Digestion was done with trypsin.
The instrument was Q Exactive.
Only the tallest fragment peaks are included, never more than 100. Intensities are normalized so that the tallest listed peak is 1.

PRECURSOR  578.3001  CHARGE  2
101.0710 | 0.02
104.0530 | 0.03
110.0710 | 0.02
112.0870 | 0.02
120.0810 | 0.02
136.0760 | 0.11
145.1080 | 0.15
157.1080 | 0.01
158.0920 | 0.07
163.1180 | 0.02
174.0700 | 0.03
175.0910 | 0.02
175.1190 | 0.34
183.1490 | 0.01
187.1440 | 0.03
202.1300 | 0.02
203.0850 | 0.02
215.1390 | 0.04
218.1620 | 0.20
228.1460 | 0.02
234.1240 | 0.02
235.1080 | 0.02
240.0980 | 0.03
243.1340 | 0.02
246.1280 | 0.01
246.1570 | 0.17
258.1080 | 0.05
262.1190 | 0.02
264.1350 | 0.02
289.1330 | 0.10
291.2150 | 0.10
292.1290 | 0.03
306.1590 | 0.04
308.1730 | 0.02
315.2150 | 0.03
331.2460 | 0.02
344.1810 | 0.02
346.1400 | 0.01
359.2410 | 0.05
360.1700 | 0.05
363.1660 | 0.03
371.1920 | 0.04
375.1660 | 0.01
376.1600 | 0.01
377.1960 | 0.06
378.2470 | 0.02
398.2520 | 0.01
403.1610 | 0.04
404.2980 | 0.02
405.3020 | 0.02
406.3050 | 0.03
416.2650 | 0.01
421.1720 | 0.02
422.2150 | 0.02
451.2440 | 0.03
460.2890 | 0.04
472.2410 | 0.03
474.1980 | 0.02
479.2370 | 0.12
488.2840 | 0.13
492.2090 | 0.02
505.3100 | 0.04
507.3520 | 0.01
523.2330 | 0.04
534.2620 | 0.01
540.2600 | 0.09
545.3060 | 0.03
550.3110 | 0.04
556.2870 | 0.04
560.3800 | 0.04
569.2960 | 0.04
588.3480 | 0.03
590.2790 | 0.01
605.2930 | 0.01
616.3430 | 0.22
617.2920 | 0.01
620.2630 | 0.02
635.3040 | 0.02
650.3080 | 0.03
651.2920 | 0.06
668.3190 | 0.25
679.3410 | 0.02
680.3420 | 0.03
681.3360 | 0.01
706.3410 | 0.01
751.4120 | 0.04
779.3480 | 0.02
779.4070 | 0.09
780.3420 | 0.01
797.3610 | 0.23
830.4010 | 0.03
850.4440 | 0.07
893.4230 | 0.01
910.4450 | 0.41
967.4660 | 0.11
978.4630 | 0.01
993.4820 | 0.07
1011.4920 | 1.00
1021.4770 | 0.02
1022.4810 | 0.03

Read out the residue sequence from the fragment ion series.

Precursor: m/z 578.3001; charge: 2+; neutral mass: 1154.586 Da.

Reading the y ions from the C-terminus, with water plus a proton (19.018) as the start:
y1 175.1190: +156.1012 = R
y2 306.1590: +131.0400 = M
y3 377.1960: +71.0370 = A
y4 540.2600: +163.0640 = Y
y5 668.3190: +128.0590 = Q
y6 797.3610: +129.0420 = E
y7 910.4450: +113.0840 = L/I
From the last y ion to the intact peptide (MH+): 245.15 = T with the terminal +144.10

b series, N-terminal residue first, counted from a proton (1.007):
b1 246.1570: +245.1497 = T with the terminal +144.10
b2 359.2410: +113.0840 = L/I
b3 488.2840: +129.0430 = E
b4 616.3430: +128.0590 = Q
b5 779.4070: +163.0640 = Y
b6 850.4440: +71.0370 = A
Between the last b ion and the whole peptide (MH+ - H2O): 287.14 = a gap, perhaps M + R, or T + W

Match: (+144.10)-TLEQYAMR, calculated mass 1154.588 Da. The steps do not tell L from I, so the letters chosen there are not shown by the ladders.

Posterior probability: 0.99
Ions assigned:
y7 910.4450
y1 175.1190
y5 668.3190
y6 797.3610
b4 616.3430
a1 218.1620
b1 246.1570
whole tag 145.1080
b3 488.2840
Y immonium 136.0760
y2-NH3 289.1330
b5 779.4070
y4 540.2600
y1-NH3 158.0920
b6 850.4440
y5-NH3 651.2920
y3 377.1960
b2 359.2410
y3-NH3 360.1700
internal EQ 258.1080
y2 306.1590
internal LEQ 371.1920
y4-NH3 523.2330
precursor-H2O++ 569.2960
internal LE-CO 215.1390
internal EQY-H2O 403.1610
a3 460.2890
a5 751.4120
internal QYA 363.1660
M immonium 104.0530
internal EQ-H2O 240.0980
internal QY 292.1290
a4 588.3480
y4-NH3++ 262.1190
internal QY-CO 264.1350
R-NH3 immonium 112.0870
internal AM-CO 175.0910
y6-H2O 779.3480
internal EQYA 492.2090
internal EQY 421.1720
internal YA 235.1080
Q immonium 101.0710
internal AM 203.0850
internal LE 243.1340
a2 331.2460
y1-H2O 157.1080
y7-NH3 893.4230
y6-NH3 780.3420